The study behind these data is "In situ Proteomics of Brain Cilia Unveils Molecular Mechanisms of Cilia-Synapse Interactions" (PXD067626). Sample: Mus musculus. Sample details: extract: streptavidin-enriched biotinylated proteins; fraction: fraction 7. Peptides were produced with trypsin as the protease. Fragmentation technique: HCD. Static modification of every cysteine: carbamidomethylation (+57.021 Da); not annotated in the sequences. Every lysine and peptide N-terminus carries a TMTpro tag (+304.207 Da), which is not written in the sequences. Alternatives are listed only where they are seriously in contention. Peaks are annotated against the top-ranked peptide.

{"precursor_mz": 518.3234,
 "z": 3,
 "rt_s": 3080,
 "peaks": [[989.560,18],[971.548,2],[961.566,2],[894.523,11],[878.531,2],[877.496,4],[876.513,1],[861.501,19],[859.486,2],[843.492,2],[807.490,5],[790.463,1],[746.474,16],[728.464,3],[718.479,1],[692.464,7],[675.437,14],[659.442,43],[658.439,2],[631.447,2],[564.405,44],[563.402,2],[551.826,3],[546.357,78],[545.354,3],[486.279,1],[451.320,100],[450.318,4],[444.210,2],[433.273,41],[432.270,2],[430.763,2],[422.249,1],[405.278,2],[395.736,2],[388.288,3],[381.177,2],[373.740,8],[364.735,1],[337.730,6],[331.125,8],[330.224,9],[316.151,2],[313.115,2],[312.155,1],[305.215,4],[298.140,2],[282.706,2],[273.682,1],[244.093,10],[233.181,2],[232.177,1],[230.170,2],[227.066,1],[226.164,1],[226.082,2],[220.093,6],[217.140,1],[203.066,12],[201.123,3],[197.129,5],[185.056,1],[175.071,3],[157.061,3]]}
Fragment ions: 175.071 (internal SD-CO), 185.056 (internal SD-H2O), 201.123 (internal LS), 203.066 (internal SD), 226.164 (y(1)++), 244.093 (internal DQ), 282.706 (y(2)++), 298.140 (internal LSD-H2O), 305.215 (cleaved tag), 313.115 (internal SDQ-H2O), 316.151 (internal LSD), 331.125 (internal SDQ), 395.736 (y(4)-NH3++), 405.278 (a(1)), 433.273 (b(1)), 444.210 (internal LSDQ), 451.320 (y(1)), 546.357 (b(2)), 564.405 (y(2)), 631.447 (a(3)), 659.442 (b(3)), 675.437 (y(3)-NH3), 692.464 (y(3)), 718.479 (a(4)), 728.464 (b(4)-H2O), 746.474 (b(4)), 790.463 (y(4)-NH3), 807.490 (y(4)), 843.492 (b(5)-H2O), 861.501 (b(5)), 876.513 (y(5)-H2O), 877.496 (y(5)-NH3), 894.523 (y(5)), 961.566 (a(6)), 971.548 (b(6)-H2O), 989.560 (b(6))
Peptide call: QILSDQLK, probability 99%
Mods: only the fixed ones
Monoisotopic mass: 1551.9481 Da
Precursor mass error: +0.1 ppm
Share of listed intensity explained: 86%
Cleavages seen: 7 of 7
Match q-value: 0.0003
Protein match: Intersectin-1 (Itsn1, Q9Z0R4)
Residues: 545-552
Protein's organism: Mus musculus
Neutral mass: 1551.948 Da
Residues whose order the peaks leave open: none